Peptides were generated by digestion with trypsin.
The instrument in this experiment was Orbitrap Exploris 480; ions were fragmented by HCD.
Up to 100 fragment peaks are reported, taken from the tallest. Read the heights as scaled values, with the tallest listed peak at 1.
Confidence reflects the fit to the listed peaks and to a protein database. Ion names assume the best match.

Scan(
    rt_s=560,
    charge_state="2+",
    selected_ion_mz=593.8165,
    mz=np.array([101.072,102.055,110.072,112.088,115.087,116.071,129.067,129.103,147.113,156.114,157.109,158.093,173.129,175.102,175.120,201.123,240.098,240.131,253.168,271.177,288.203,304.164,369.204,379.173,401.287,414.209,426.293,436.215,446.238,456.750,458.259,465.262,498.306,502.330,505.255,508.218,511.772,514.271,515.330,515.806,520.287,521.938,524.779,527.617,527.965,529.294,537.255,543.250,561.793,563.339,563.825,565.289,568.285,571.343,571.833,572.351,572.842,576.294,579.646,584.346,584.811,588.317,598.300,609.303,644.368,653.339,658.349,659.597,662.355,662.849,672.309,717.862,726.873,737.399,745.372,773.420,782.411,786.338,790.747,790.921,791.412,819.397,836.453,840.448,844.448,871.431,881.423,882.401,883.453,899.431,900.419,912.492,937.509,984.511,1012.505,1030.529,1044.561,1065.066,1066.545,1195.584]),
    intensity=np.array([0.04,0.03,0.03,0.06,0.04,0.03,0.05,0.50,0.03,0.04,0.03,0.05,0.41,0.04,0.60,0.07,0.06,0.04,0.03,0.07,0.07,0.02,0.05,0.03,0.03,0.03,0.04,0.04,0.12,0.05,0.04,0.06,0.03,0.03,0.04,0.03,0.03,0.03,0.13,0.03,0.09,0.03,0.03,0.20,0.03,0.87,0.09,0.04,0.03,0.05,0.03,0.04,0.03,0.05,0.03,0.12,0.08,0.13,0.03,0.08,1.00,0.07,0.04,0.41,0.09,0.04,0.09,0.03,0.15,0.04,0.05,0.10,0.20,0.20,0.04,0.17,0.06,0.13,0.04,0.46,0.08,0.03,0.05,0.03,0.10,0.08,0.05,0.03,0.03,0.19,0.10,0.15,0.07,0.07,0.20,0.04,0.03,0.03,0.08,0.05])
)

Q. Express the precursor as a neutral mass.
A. It is 1185.618 Da, since (m/z − 1.00728) × 2 gives that value.

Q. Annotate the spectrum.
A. 175.120 = y1; 288.203 = y2; 401.287 = y3; 515.330 = y4; 644.368 = y5; 773.420 = y6; 465.262 = y7++; 529.294 = y8++; 414.209 = b3; 543.250 = b4; 786.338 = b6; 1012.505 = b8; 157.109 = y1-H2O; 158.093 = y1-NH3; 271.177 = y2-NH3; 498.306 = y4-NH3; 912.492 = y7-NH3; 456.750 = y7-NH3++; 520.287 = y8-H2O++; 240.098 = b2-H2O; 882.401 = b7-NH3; 102.055 = a1; 984.511 = a8; 584.811 = p-H2O++; 101.072 = imm. Q; 112.088 = imm. R-NH3

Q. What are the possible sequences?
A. EQREENILR, 99%
Probably mixed in: TVKEKEETVKYAAER (3+, m/z 594.32): 201.123 = b2; 304.164 = y2; 446.238 = y4; 458.259 = b4; 609.303 = y5; 737.399 = y6; 844.448 = b7; 937.509 = y8; 1044.561 = b9